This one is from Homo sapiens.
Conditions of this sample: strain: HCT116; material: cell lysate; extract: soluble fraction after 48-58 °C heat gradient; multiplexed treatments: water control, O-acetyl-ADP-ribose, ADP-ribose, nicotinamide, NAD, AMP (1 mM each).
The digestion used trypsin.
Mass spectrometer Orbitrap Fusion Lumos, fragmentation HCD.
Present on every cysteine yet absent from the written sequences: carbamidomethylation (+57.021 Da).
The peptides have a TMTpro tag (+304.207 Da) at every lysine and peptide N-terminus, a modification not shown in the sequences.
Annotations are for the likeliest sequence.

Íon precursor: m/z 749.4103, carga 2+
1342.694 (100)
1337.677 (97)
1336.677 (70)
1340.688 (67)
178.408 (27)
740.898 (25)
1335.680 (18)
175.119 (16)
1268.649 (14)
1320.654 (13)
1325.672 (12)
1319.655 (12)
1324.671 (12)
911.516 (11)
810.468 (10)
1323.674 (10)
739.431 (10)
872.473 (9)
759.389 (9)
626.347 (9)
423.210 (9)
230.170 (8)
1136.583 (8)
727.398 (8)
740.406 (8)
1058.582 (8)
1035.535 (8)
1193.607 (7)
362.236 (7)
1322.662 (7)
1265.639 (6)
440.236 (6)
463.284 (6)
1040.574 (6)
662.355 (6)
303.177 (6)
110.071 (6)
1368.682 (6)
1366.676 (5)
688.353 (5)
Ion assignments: 175.119 (y1 +R), 303.177 (y2 +Q), 440.236 (y3 +H), 688.353 (y5 +TF), 759.389 (y6 +A), 872.473 (y7 +L), 1035.535 (y8 +Y), 1136.583 (y9 +T), 362.236 (b1 +G), 463.284 (b2 +T), 626.347 (b3 +Y), 739.431 (b4 +L), 810.468 (b5 +A), 911.516 (b6 +T), 1058.582 (b7 +F), 662.355 (b9(2+) +HQ), 423.210 (y3-17), 1040.574 (b7-18), 740.406 (p-18(2+)), 740.898 (p-17(2+)), 110.071 (immonium H)
Putative peptide: GTYLATFHQR
Confidence in the match: 0.99
Other contenders: none close
Modifications: only the fixed ones
Chemical formula: C62[13C]7H105N17[15N]2O18
Error: -0.0 ppm
Cleavages seen: 9 of 9
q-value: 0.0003
Organism: Homo sapiens
Neutral mass: 1496.806 Da